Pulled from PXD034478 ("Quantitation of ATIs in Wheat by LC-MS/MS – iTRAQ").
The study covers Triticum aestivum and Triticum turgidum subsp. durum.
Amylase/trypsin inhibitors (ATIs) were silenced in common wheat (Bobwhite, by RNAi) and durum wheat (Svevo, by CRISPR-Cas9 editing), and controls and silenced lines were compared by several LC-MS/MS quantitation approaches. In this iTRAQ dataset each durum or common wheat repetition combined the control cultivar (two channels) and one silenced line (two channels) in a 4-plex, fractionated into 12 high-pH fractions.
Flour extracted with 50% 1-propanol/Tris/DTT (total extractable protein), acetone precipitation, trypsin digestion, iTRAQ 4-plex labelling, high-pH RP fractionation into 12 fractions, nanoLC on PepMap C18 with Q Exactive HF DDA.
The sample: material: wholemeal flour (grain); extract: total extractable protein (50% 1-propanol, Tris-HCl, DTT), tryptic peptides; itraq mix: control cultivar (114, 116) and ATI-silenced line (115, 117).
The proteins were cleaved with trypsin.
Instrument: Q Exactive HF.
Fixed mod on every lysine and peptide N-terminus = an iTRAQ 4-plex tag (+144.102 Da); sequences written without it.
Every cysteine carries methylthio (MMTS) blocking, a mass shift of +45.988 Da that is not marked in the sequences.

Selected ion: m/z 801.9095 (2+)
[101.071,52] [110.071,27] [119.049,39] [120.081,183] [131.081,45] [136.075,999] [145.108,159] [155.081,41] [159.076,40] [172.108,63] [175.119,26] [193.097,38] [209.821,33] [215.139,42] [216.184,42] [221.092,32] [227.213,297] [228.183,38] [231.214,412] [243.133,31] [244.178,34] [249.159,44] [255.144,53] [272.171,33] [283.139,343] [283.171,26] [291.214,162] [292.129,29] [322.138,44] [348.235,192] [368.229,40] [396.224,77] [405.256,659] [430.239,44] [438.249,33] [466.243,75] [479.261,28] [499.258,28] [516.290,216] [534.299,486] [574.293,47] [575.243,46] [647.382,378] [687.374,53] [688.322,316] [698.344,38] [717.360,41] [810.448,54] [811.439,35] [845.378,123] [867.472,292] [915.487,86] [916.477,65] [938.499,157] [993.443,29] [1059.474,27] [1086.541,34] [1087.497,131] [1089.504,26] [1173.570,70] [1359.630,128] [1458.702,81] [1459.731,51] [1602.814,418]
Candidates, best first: {"VGESGLIDLPGCPR": "highly likely, 90%"}
Modifications: only the fixed ones; Calculated monoisotopic mass: 1601.8027 Da; Share of listed intensity explained: 15%; Bond coverage: 9 of 13; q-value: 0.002; Residues whose order the peaks leave open: G2-E3, I7-D8, P10-C12
Fragment assignments:
  688.322 y6
  145.108 whole tag
  1359.630 y13
  915.487 b8
  1173.570 y11
  255.144 y2-NH3
  687.374 b6
  574.293 b5
  575.243 y5
  430.239 b3
  216.184 a1
  1086.541 y10
  244.178 b1
  272.171 y2
  499.258 b4-H2O
  175.119 y1